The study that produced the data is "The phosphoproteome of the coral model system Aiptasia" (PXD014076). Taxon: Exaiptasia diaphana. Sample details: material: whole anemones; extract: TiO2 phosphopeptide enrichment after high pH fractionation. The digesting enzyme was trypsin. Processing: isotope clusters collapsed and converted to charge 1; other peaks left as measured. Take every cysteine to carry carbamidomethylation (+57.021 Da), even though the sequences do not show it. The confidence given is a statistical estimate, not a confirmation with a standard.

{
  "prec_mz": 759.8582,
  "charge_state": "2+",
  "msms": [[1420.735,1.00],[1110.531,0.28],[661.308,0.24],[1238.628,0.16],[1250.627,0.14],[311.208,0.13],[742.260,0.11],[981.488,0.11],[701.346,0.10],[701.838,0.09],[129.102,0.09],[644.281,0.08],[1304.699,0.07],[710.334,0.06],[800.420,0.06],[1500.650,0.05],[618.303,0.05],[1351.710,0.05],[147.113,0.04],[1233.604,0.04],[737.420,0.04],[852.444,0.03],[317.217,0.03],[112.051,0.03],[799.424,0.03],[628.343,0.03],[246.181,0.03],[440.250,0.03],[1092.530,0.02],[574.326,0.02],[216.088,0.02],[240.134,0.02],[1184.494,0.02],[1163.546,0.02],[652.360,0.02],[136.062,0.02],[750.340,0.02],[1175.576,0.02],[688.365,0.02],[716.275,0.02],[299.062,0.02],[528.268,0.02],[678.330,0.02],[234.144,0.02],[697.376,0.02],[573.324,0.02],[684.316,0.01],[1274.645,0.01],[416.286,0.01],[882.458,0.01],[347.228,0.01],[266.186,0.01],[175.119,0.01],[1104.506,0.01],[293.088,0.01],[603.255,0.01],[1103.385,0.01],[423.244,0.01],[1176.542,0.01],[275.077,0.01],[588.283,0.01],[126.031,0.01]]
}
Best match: S(ph)IKEEDGYTVAVK 99%
Mods: phosphorylation on S1
Precursor mass error: +0.3 ppm
Intensity explained: 29%
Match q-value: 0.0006
Neutral mass: 1517.702 Da
Order not fixed by the main ion series: G7-T9
Labelled peaks: 1110.531 y10, 1238.628 y11, 311.208 b3-H3PO4, 981.488 y9, 129.102 y1-H2O, 1351.710 y12, 147.113 y1, 737.420 y7, 852.444 y8, 317.217 y3, 246.181 y2, 440.250 b4-H3PO4, 1092.530 y10-H2O, 1184.494 b10-H2O, 684.316 b6-H3PO4, 416.286 y4, 588.283 b11-H3PO4^2